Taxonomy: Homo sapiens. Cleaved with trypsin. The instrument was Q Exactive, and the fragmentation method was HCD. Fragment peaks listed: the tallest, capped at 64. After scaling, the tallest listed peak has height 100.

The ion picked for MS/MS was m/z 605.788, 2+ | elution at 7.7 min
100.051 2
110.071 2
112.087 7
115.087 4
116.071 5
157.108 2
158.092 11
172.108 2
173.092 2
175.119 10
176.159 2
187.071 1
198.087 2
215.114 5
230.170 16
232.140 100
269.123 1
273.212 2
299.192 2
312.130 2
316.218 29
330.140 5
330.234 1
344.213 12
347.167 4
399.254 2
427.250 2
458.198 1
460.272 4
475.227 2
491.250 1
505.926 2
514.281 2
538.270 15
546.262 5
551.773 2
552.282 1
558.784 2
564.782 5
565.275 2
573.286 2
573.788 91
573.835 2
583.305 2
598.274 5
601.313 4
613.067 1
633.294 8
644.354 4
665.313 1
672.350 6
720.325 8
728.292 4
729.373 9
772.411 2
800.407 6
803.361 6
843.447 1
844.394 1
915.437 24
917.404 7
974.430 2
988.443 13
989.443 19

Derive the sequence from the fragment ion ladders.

Precursor neutral mass is 1209.561 Da (m/z 605.788, charge state 2+).

y series, C-terminal residue first, counted from water plus a proton (19.018):
y1 175.119: +156.101 = R
y2 232.140: +57.021 = G
y3 347.167: +115.027 = D
y ion 475.227: +128.060 = perhaps Q, or A + G (order unknown)
y ion 546.262: +71.035 = A
y ion 633.294: +87.032 = S
y ion 720.325: +87.031 = S
End of the y ladder to MH+: 490.24 = perhaps C(+57.02) + T, or M(+15.99) + N, after taking off the terminal +229.16 (order unknown)

b series, reading in from the N-terminus, initial value a proton (1.007):
b1 344.213: +343.206 = N with the terminal +229.16
b2 491.250: +147.037 = M(+15.99)
b4 665.313: +174.063 = possibly S + S

So far the sequence reads [TMT6plex]-NM[Oxidation]SSA{128.060}DGR, with masses in place of the unread parts.

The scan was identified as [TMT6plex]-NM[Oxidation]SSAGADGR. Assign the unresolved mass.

Gap 128.060 -> GA (128.059)
The whole peptide comes to 1209.561 Da, against 1209.561 measured.

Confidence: high
Explained peaks: 232.140 is y2+, 573.788 is precursor-CH4SO++, 316.218 is a1+, 915.437 is b8-CH4SO+, 230.170 is tag ion, 344.213 is b1+, 158.092 is y1-NH3+, 175.119 is y1+, 729.373 is b6-CH4SO+, 633.294 is y7+, 720.325 is y8+, 112.087 is imm R-NH3, 800.407 is b7-CH4SO+, 803.361 is y9-CH4SO+, 672.350 is b5-CH4SO+, 546.262 is y6+, 330.140 is y3-NH3+, 215.114 is y2-NH3+, 347.167 is y3+, 601.313 is b4-CH4SO+, 427.250 is b2-CH4SO+, 514.281 is b3-CH4SO+, 475.227 is y5+, 157.108 is y1-H2O+, 665.313 is b4+, 491.250 is b2+, 458.198 is y5-NH3+